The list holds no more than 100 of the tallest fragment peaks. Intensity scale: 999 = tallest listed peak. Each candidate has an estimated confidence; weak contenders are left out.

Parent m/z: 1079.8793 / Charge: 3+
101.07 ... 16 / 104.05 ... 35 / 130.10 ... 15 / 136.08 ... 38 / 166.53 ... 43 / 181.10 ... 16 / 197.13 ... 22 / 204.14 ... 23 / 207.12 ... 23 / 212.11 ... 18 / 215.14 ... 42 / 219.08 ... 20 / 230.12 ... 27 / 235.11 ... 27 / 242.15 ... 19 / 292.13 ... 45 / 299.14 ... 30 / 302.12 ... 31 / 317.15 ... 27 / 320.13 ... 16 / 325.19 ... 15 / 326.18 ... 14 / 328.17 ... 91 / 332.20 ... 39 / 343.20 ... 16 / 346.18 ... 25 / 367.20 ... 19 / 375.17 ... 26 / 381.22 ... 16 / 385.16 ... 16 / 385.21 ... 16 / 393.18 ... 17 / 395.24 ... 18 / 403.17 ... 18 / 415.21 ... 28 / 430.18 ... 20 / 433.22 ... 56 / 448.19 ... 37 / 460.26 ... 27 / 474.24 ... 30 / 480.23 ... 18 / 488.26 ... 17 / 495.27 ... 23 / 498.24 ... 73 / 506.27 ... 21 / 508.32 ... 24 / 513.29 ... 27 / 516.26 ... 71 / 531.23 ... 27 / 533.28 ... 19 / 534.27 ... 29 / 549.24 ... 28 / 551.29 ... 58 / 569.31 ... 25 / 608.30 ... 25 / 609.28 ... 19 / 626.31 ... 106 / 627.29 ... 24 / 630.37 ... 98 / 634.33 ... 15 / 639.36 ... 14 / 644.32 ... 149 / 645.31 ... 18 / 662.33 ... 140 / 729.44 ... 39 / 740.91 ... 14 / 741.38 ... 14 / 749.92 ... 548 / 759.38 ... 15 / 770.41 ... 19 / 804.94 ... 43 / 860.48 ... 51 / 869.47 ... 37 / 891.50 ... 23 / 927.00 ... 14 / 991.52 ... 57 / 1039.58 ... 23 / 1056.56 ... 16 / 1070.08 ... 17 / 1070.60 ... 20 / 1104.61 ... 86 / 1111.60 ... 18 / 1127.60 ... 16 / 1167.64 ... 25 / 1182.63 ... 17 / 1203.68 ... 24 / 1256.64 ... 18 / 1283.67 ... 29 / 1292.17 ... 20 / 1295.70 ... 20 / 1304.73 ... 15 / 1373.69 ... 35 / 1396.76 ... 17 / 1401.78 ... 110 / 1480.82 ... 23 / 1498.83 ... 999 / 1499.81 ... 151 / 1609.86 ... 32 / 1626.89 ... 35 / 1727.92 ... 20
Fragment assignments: b2 = 292.13 | imm(Y) = 136.08 | y26^2 = 1373.69 | b4-H2O = 474.24 | b3-H2O = 375.17 | y16^2 = 891.50 | y25^2 = 1292.17 | y24^2 = 1256.64 | y21^2 = 1070.08 | b3 = 393.18 | y22^2 = 1127.60 | imm(Q) = 101.07
Best candidate: YQTVYAEEN(+0.98)GSAAAPTAGLHFTNELLEAIR
Reliability: low
Neutral mass: 3236.616 Da

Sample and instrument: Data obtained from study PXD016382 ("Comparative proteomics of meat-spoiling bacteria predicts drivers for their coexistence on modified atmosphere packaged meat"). Recorded for this sample: material: bacterial cells; medium: meat simulation medium; time: exponential growth phase. Cleavage enzyme: trypsin. Instrument and fragmentation method: Q Exactive HF-X, HCD.